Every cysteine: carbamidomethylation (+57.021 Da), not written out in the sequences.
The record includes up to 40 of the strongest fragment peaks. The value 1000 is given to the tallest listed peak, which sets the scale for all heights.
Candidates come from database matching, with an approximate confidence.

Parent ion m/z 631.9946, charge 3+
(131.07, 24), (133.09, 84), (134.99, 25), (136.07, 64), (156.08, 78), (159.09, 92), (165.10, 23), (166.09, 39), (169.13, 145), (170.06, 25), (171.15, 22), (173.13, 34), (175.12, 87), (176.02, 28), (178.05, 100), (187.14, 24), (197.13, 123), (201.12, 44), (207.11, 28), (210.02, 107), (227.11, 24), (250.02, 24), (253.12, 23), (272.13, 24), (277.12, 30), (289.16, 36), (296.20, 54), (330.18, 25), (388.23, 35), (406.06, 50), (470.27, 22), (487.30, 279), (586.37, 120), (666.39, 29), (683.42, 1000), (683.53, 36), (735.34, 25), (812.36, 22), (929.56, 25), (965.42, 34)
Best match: LSFEQGSSEFVPVVVNR (confidence 0.99)
PTMs: none | Calculated mass: 1892.9632 Da | Intensity explained: 69% | Bond coverage: 8 of 16 | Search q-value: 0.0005 | Protein: Intraflagellar transport protein 122 homolog (Ift122, Q6NWV3) | Species: Mus musculus | Order not fixed by the main ion series: L1-S2, F3-E9, F10-V11
Ion assignments: 169.13 = VP-CO internal, 173.13 = a2, 175.12 = y1, 197.13 = VP internal, 201.12 = b2, 272.13 = y2-NH3, 277.12 = FE internal, 289.16 = y2, 296.20 = VPV internal, 330.18 = b3-H2O, 388.23 = y3, 470.27 = y4-NH3, 487.30 = y4, 586.37 = y5, 666.39 = y6-NH3, 683.42 = y6, 929.56 = y8, 965.42 = b9

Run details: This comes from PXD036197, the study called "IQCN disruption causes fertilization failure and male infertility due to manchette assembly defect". The sample material stems from Mus musculus. Conditions of this sample: strain: C57BL/6J; material: testis; time: 8 weeks of age; extract: calmodulin immunoprecipitation eluate. Proteins were digested with trypsin. The experiment used Q Exactive HF as its mass spectrometer. Where isotope peaks gave a fragment's charge, it was converted to its singly charged m/z.